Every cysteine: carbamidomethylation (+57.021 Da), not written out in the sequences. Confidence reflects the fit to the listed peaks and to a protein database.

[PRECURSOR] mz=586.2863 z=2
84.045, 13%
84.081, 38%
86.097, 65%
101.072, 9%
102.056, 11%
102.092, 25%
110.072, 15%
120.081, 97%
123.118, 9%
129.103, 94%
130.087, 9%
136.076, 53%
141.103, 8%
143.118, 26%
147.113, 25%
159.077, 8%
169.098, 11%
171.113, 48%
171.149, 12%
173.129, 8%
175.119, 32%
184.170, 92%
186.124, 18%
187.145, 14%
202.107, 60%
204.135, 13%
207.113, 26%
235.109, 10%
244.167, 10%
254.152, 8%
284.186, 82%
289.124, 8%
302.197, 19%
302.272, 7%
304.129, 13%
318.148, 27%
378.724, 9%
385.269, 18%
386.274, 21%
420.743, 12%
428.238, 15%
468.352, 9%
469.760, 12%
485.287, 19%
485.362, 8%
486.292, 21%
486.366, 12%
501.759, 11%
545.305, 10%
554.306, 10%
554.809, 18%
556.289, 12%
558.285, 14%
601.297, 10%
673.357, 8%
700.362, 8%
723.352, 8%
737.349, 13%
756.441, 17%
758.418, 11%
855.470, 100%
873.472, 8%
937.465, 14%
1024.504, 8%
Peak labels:
mz,ion
147.113,y1 +K
204.135,y2 +G
737.349,y7
937.465,y9 +SL
1024.504,y10 +S
235.109,b2 +FS
129.103,y1-H2O
130.087,y1-NH3
186.124,y2-H2O
673.357,y7-CH4SO
873.472,y9-CH4SO
304.129,b3-H2O
207.113,a2
84.045,imm. E-H2O
84.081,imm. K-NH3
86.097,imm. L/I
102.056,imm. E
120.081,imm. F
Suggested sequence: FSSLTM(ox)EGVGK (prob. 99%)
Elemental formula: C50H82N12O18S
Calculated mass: 1170.5591 Da
Precursor error: -0.9 ppm
Matched intensity: 33%
Backbone bonds with an ion: 5 of 10
Protein: Similar to Chalcone Isomerase (CHI, D7G2G9)
Taxon: Ectocarpus siliculosus
Order taken from the database: S3-L4, T5-V9
Looks chimeric with: GIM(ox)PGGVSSPVR, charge 2, m/z 586.81; its peaks: b2 171.113, y1 175.119, b3 318.148, y5 545.305, y8 758.418, y9 855.470

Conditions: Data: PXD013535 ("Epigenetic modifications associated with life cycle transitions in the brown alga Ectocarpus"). organism=Ectocarpus siliculosus. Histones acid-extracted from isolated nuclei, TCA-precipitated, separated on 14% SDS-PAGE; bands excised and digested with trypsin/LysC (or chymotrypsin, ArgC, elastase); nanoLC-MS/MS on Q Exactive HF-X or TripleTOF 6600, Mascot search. Conditions of this sample: strain: Ec32; material: histones from isolated nuclei; extract: acid-extracted histones, SDS-PAGE gel band, protease digest. The digestion used trypsin. The peptide ions were fragmented by HCD; the mass spectrometer was Q Exactive HF-X.